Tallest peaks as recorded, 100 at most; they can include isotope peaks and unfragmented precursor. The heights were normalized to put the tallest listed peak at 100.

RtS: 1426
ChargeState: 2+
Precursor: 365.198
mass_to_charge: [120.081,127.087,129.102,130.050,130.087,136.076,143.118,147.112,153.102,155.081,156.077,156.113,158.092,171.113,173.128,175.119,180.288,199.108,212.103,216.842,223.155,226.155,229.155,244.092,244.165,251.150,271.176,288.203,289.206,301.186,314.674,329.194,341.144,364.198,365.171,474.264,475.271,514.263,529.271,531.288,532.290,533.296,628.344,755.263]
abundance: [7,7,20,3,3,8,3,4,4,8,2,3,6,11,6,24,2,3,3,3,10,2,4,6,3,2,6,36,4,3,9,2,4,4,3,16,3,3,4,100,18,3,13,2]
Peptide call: TPGGELR 99%
PTMs: none | Elemental formula: C30H52N10O11 | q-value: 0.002 | Observed mass: 728.381 Da | Order not shown by the fragments: G4-E5
Annotation:
PG-CO internal	127.087
PG internal	155.081
y1-NH3	158.092
a2	171.113
y1	175.119
b2	199.108
PGG internal	212.103
GGE internal	244.092
y2-NH3	271.176
y2	288.203
y2 iso1	289.206
y6²⁺	314.674
PGGE internal	341.144
y4	474.264
y4 iso1	475.271
y5-NH3	514.263
y5	531.288
y5 iso1	532.290
y5 iso2	533.296
y6	628.344

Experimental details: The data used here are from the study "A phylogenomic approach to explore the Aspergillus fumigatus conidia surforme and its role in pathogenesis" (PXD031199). Conditions of this sample: material: conidial surface peptides (trypsin shaving); medium: potato dextrose agar. The proteins had been digested by trypsin. Which instrument? Q Exactive HF.